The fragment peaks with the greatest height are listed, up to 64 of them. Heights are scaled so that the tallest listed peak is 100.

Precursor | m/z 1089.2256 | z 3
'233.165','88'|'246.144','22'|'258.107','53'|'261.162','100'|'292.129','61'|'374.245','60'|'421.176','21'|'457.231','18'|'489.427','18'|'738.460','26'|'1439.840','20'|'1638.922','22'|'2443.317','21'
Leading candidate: FILLDDIAKPTVLQAPDESLMFAAYQEVGA - 60%
Neutral mass: 3264.655 Da
Explained peaks:
y3	246.144
b2	261.162
b3	374.245
b13	1439.840
b15	1638.922
a2	233.165
internal QE	258.107
internal YQ	292.129
internal LLDD	457.231

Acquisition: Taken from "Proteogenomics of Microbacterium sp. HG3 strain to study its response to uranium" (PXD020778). In terms of species, the sample is from Microbacterium sp. Sample conditions: strain: HG3. Digest: trypsin. The instrument in this experiment was Q Exactive HF.